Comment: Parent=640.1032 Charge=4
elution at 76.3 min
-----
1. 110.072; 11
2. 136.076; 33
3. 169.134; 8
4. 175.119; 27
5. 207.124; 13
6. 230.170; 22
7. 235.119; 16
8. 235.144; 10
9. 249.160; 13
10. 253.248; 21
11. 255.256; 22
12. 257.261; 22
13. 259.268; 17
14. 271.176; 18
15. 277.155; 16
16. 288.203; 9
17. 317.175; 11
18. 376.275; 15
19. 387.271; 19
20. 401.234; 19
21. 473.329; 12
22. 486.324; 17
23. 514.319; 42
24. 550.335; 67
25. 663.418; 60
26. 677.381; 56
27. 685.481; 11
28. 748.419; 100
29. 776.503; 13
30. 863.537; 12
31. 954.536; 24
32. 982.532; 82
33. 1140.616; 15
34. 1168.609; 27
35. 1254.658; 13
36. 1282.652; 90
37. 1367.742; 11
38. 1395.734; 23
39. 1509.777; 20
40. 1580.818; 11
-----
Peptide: [TMT6plex]-NGIYAPHWNINANSLLYVIR [very high]
Mods: a TMT 6/10/11-plex tag on the N-terminus
Chemical formula: C116[13C]4H182N31[15N]O30
Mass error: +1.3 ppm
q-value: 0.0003
Measured neutral mass: 2556.384 Da
Residues whose order the peaks leave open: N1-G2, P6-H7
What each peak is: 110.072 = immonium H, 136.076 = immonium Y, 175.119 = y1, 207.124 = int PH-CO, 230.170 = intact tag, 235.119 = int PH, 249.160 = int IY-CO, 271.176 = y2-NH3, 277.155 = int IY, 288.203 = y2, 387.271 = y3, 401.234 = b2, 486.324 = a3, 514.319 = b3, 550.335 = y4, 663.418 = y5, 677.381 = b4, 748.419 = b5, 776.503 = y6, 863.537 = y7, 954.536 = a7, 982.532 = b7, 1140.616 = a8, 1168.609 = b8, 1254.658 = a9, 1282.652 = b9, 1367.742 = a10, 1395.734 = b10, 1509.777 = b11, 1580.818 = b12

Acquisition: Source organism: Lathyrus oleraceus subsp. oleraceus. Sample conditions: material: seed protein isolate. Proteins were digested with trypsin. Instrument = Q Exactive.